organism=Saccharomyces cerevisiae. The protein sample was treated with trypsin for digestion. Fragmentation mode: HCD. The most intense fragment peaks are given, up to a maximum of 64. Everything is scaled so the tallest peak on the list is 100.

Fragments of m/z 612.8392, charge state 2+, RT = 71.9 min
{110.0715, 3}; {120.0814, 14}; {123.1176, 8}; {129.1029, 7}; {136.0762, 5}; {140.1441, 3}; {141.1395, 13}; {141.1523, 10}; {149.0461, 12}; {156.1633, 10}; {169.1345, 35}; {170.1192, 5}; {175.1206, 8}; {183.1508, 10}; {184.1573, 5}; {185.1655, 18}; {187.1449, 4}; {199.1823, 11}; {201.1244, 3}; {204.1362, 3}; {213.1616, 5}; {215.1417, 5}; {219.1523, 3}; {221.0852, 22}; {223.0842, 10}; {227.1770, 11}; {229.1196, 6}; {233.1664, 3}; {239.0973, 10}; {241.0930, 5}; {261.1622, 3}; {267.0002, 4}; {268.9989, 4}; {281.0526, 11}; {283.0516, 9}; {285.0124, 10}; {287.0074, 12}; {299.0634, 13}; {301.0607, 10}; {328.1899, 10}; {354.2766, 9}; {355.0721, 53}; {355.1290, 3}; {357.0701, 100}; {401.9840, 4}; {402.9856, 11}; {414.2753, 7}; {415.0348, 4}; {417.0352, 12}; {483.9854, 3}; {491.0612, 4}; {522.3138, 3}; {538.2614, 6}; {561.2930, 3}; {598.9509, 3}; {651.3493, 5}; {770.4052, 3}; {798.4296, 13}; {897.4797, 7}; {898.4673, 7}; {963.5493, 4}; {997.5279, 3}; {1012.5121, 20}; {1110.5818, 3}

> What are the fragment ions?
y8 = 1012.51, a2 = 185.17, imm. F = 120.08, y6 = 798.43, b3 = 328.19, y1 = 175.12, y7 = 897.48, y4 = 538.26, b2 = 213.16, y5 = 651.35

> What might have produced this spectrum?
LVDVFISEFR
Confidence in the match: 99%
Other contenders: none in contention